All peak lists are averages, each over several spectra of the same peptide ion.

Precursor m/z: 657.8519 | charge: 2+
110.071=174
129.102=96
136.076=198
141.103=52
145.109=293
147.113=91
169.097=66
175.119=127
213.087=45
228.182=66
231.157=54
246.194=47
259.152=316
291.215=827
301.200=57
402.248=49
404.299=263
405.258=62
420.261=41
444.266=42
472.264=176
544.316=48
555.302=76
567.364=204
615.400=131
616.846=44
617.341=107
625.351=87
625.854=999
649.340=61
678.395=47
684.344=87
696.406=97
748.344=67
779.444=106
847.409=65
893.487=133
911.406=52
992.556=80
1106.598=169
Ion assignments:
| m/z | ion |
|---|---|
| 291.215 | y1 +K[iTRAQ4plex] |
| 404.299 | y2 +I |
| 567.364 | y3 +Y |
| 696.406 | y4 +E |
| 259.152 | b1 +[iTRAQ4plex]-N |
| 472.264 | b3 +VN |
| 748.344 | b5 +M[Oxidation]E |
| 911.406 | b6 +Y |
| 678.395 | y4-H2O |
| 779.444 | y5-CH4SO |
| 893.487 | y6-CH4SO |
| 992.556 | y7-CH4SO |
| 555.302 | b4-CH4SO |
| 684.344 | b5-CH4SO |
| 847.409 | b6-CH4SO |
| 231.157 | a1 |
| 444.266 | a3 |
| 625.854 | p-CH4SO++ |
| 649.340 | p-NH3++ |
| 136.076 | imm Y |
| 145.109 | intact tag |
Best match: [iTRAQ4plex]-NVNM[Oxidation]EYIK[iTRAQ4plex]
Reliability: very strong, 99%
PTMs: an iTRAQ 4-plex tag on the N-terminus, oxidation on M4 and an iTRAQ 4-plex tag on K8; Calculated mass: 1313.6893 Da; Explained intensity: 73%; Backbone bonds with an ion: 6 of 7; Source protein: Leucine aminopeptidase (LAP, Q8IL11); Protein's organism: Plasmodium falciparum

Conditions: Organism of origin: Plasmodium falciparum. Fragmentation type: HCD.